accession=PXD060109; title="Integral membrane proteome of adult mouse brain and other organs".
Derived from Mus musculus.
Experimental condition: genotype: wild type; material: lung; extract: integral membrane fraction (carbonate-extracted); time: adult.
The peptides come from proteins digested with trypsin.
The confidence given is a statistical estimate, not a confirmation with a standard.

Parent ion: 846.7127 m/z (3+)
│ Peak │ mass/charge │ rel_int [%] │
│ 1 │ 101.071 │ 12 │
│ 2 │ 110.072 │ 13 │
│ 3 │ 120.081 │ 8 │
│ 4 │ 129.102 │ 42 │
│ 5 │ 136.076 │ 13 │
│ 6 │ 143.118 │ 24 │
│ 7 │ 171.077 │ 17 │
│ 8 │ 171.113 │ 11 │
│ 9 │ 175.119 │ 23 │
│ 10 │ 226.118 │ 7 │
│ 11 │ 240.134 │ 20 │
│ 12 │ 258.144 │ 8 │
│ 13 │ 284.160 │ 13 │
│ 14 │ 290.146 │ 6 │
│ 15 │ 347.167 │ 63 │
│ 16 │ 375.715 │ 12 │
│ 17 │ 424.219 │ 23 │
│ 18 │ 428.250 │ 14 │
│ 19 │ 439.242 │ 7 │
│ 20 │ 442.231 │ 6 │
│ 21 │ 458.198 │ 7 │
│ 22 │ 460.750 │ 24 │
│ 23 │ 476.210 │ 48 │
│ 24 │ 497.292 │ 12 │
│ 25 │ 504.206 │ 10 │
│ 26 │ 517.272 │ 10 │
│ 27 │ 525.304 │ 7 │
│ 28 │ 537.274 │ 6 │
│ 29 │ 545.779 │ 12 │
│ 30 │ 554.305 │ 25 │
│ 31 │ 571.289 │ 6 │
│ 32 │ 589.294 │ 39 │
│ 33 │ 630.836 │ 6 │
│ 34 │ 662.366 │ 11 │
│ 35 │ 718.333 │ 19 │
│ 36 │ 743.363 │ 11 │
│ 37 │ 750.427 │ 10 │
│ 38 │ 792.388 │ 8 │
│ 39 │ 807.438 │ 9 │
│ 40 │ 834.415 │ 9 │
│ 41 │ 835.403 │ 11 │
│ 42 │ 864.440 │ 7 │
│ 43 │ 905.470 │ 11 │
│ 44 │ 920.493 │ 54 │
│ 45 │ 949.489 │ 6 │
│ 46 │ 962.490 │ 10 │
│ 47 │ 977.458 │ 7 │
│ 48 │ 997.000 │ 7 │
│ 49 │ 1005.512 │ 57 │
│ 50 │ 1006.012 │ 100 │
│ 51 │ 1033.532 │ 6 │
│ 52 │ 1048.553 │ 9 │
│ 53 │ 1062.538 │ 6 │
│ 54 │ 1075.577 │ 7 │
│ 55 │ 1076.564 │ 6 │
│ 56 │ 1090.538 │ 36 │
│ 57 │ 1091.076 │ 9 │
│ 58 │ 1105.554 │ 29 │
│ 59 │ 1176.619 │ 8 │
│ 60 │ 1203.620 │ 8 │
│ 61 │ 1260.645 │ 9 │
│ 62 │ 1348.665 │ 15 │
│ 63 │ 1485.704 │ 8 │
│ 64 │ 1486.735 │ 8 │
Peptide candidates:
1. KEPGAYDWSSIVQHAC(triox)ELEGDR	40%
Measured neutral mass: 2537.116 Da
Fragment matches: imm. Q = 101.071 | imm. H = 110.072 | imm. Y = 136.076 | y1 = 175.119 | int. PGA = 226.118 | b2-H2O = 240.134 | b2 = 258.144 | y2 = 290.146 | y3 = 347.167 | int. SIVQ = 428.250 | y4-H2O = 458.198 | y4 = 476.210 | int. PGAYD = 504.206 | y5 = 589.294 | y6 = 718.333 | b15^2+ = 835.403